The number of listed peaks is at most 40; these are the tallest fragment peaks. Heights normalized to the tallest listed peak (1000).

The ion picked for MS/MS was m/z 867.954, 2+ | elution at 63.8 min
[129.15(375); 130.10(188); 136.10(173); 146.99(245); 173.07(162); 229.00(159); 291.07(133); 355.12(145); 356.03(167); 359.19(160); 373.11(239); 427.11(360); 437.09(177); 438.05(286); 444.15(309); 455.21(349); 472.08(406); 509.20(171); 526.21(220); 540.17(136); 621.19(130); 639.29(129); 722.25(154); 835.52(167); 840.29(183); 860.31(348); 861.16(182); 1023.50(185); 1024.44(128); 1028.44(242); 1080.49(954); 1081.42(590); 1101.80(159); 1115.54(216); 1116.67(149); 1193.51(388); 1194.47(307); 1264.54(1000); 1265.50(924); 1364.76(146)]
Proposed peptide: TVGNTFSPANVSLGVGSK (confidence 0.90)
Modified residues: none
Formula: C75H123N21O26
Explained intensity: 25%
Bonds covered: 5 of 17
Measured neutral mass: 1733.893 Da
Order taken from the database: T1-F6, P8-A9, N10-V15, G16-S17
Annotated peaks:
146.99,y1+ +K
291.07,y3+ +GS
860.31,y9+
1028.44,y11+ +PA
1115.54,y12+ +S
129.15,y1-H2O+
373.11,y4-NH3+
355.12,b4-NH3+
455.21,b5-H2O+
173.07,a2+
861.16,y9+ 13C
1116.67,y12+ 13C

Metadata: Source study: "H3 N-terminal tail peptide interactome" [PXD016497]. In terms of species, the sample is from Xenopus laevis. Sample details: material: egg extract; extract: biotinylated H3.3 N-terminal tail peptide pull-down, streptavidin beads. Protease used: trypsin. How were the spectra acquired? On Orbitrap Fusion, using HCD. Low-resolution MS/MS; allow 0.5 m/z on fragment masses.